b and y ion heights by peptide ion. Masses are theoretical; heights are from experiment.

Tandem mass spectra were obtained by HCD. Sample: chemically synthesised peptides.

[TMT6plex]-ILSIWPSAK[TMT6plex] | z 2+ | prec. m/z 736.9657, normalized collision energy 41
<peaks>
343.25 ... 0.510 (b1)
376.28 ... 0.230 (y1)
447.31 ... 0.150 (y2)
456.34 ... 0.350 (b2)
534.34 ... 0.110 (y3)
543.37 ... 0.770 (b3)
631.40 ... 1.000 (y4)
656.45 ... 0.310 (b4)
817.48 ... 0.300 (y5)
842.53 ... 0.130 (b5)
930.56 ... 0.040 (y6)
1017.59 ... 0.070 (y7)
1130.68 ... 0.060 (y8)
</peaks>

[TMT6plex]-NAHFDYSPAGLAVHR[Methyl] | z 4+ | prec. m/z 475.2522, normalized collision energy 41
<peaks>
163.60 ... 0.060 (y2^2+)
189.13 ... 0.350 (y1)
213.13 ... 0.030 (y3^2+)
248.65 ... 0.040 (y4^2+)
276.66 ... 0.310 (b3^2+)
305.20 ... 0.010 (y5^2+)
326.19 ... 0.240 (y2)
344.21 ... 0.110 (b1)
350.19 ... 0.100 (b4^2+)
407.71 ... 1.000 (b5^2+)
415.25 ... 0.300 (b2)
425.26 ... 0.190 (y3)
461.27 ... 0.010 (y9^2+)
489.24 ... 0.180 (b6^2+)
496.30 ... 0.340 (y4)
532.75 ... 0.290 (b7^2+)
552.31 ... 0.330 (b3)
581.28 ... 0.040 (b8^2+)
609.38 ... 0.030 (y5)
616.80 ... 0.020 (b9^2+)
666.40 ... 0.110 (y6)
699.38 ... 0.040 (b4)
737.44 ... 0.050 (y7)
814.40 ... 0.110 (b5)
834.49 ... 0.020 (y8)
977.47 ... 0.040 (b6)
1064.50 ... 0.030 (b7)
</peaks>

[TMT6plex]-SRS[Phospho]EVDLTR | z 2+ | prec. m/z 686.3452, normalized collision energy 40
<peaks>
175.12 ... 0.930 (y1)
276.17 ... 0.070 (y2)
317.20 ... 0.070 (b1)
389.25 ... 1.000 (y3)
473.30 ... 0.170 (b2)
492.22 ... 0.040 (b6^2+)
504.28 ... 0.080 (y4)
603.35 ... 0.110 (y5)
732.39 ... 0.110 (y6)
983.44 ... 0.040 (b6)
</peaks>

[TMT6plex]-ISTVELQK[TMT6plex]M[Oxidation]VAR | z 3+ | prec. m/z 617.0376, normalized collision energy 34
<peaks>
175.12 ... 1.000 (y1)
246.16 ... 0.117 (y2)
343.25 ... 0.583 (b1)
345.22 ... 0.117 (y3)
430.29 ... 0.133 (b2)
489.29 ... 0.067 (y6^2+)
531.33 ... 0.250 (b3)
545.83 ... 0.600 (y7^2+)
610.36 ... 0.100 (y8^2+)
630.40 ... 0.417 (b4)
679.43 ... 0.533 (b8^2+)
710.41 ... 0.100 (y10^2+)
752.94 ... 0.183 (b9^2+)
753.93 ... 0.583 (y11^2+)
759.45 ... 0.817 (b5)
802.48 ... 0.167 (b10^2+)
838.00 ... 0.350 (b11^2+)
872.53 ... 0.117 (b6)
</peaks>

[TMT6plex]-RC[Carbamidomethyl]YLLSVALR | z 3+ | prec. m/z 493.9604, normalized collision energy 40
<peaks>
175.12 ... 1.000 (y1)
193.64 ... 0.140 (b1^2+)
273.65 ... 0.180 (b2^2+)
288.20 ... 0.080 (y2)
355.19 ... 0.190 (b3^2+)
359.24 ... 0.210 (y3)
386.27 ... 0.100 (b1)
411.73 ... 0.210 (b4^2+)
458.31 ... 0.180 (y4)
468.27 ... 0.210 (b5^2+)
511.79 ... 0.620 (b6^2+)
545.34 ... 0.770 (y5)
561.32 ... 0.210 (b7^2+)
596.84 ... 0.140 (b8^2+)
658.42 ... 0.480 (y6)
709.37 ... 0.070 (b3)
771.51 ... 0.130 (y7)
822.45 ... 0.100 (b4)
934.57 ... 0.090 (y8)
1022.57 ... 0.130 (b6)
1094.60 ... 0.100 (y9)
1121.63 ... 0.050 (b7)
1192.67 ... 0.020 (b8)
</peaks>